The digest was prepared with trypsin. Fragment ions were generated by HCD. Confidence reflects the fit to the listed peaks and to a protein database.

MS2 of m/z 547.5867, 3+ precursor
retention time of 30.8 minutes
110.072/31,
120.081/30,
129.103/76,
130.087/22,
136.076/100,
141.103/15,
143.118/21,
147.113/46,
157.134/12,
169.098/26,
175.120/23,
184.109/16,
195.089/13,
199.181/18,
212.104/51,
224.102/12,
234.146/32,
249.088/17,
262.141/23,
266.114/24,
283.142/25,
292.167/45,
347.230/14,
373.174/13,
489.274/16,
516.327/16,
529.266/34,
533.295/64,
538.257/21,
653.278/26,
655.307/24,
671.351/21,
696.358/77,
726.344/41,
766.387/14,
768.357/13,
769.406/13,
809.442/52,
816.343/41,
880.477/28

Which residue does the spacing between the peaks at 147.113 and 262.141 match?
Spacing 115.028 -> aspartate (D), residue mass 115.027.

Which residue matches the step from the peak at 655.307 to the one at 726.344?
The two peaks differ by 71.037; this matches alanine (A), residue mass 71.037.

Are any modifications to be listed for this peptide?
No, none to report.

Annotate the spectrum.
147.113 y1 +K | 262.141 y2 +D | 538.257 y4 +FE | 653.278 y5 +D | 816.343 y6 +Y | 655.307 b6 | 726.344 b7 +A | 129.103 y1-H2O | 130.087 y1-NH3 | 373.174 y3-H2O | 169.098 b2-NH3 | 283.142 int. GQP | 120.081 F immonium | 136.076 Y immonium

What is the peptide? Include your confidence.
{"KGQPEDAVYDFEDK": "near certain, 99%"}

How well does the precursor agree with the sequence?
Using the theoretical m/z of 547.5861, one obtains an error of +1.0 ppm.

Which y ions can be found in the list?
y1, y2, y4, y5 and y6.